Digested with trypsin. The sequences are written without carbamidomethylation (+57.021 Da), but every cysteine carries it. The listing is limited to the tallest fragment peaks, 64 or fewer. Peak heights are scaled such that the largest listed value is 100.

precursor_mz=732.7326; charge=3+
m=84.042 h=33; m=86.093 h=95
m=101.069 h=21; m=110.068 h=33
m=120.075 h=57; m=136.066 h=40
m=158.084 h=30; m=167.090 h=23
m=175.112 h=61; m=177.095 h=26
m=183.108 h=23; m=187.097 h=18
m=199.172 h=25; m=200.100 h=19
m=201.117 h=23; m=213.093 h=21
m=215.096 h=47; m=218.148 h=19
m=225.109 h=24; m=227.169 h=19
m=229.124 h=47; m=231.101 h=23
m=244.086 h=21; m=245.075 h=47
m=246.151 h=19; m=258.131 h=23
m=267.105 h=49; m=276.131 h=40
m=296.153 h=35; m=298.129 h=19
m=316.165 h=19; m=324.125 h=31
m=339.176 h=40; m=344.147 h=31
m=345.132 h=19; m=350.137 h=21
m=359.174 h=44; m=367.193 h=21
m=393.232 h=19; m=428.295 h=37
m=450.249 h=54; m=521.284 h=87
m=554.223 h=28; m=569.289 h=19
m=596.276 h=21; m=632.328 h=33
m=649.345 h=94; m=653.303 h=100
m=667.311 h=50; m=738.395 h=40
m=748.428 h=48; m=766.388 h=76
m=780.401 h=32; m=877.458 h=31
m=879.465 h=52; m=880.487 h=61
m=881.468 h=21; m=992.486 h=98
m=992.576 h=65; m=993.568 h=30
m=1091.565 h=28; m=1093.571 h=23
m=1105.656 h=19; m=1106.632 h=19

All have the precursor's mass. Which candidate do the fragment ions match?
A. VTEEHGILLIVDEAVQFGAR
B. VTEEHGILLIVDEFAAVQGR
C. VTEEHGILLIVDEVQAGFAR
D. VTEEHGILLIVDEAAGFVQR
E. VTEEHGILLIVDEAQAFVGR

Select C (VTEEHGILLIVDEVQAGFAR). Matched b and y ions per candidate: 14 for A, 12 for B, 17 for C, 12 for D and 12 for E.

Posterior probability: 0.99
Annotation: 101.069 Imm-Q | 175.112 y1 | 183.108 b2-H2O | 200.100 internal-QA | 201.117 b2 | 213.093 internal-TE-H2O | 229.124 y2-NH3 | 231.101 internal-TE | 245.075 internal-DE | 246.151 y2 | 344.147 internal-VDE | 393.232 y3 | 450.249 y4 | 521.284 y5 | 596.276 b5 | 632.328 y6-NH3 | 649.345 y6 | 653.303 b6 | 738.395 a7 | 748.428 y7 | 766.388 b7 | 877.458 y8 | 879.465 b8 | 992.486 y9 | 992.576 b9 | 993.568 b9 M+1 | 1091.565 y10 | 1105.656 b10